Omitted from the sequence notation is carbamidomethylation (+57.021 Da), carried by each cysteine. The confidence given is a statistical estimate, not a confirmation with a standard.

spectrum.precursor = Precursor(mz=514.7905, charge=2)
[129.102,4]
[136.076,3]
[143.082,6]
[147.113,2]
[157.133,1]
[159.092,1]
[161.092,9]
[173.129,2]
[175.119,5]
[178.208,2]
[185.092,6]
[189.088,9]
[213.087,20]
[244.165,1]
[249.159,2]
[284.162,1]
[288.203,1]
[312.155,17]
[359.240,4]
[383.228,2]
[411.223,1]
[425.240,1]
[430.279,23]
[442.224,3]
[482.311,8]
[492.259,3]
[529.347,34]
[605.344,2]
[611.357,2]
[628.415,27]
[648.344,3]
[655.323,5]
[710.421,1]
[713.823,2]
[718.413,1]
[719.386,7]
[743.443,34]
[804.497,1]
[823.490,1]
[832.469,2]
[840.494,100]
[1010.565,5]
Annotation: 175.119 y_1 +R | 288.203 y_2 +L | 359.240 y_3 +A | 430.279 y_4 +A | 529.347 y_5 +V | 628.415 y_6 +V | 743.443 y_7 +D | 840.494 y_8 +P | 189.088 b_2 +ST | 161.092 a_2 | 143.082 AA internal | 185.092 PD-CO internal | 213.087 PD internal | 312.155 PDV internal | 411.223 PDVV internal
Peptide call: STPDVVAALR
Confidence: confident
Modifications: none | Chemical formula: C44H77N13O15 | Calculated monoisotopic mass: 1027.5662 Da | Mass error: +0.2 ppm | Intensity explained: 82% | Bond coverage: 8 of 9 | Neutral mass: 1027.566 Da | Residues whose order the peaks leave open: S1-T2

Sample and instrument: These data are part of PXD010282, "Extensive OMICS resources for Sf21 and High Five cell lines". The study's record names Spodoptera frugiperda and Trichoplusia ni. Digest: trypsin. Multiply charged fragments may be listed at their singly charged m/z, since the data were charge-deconvoluted.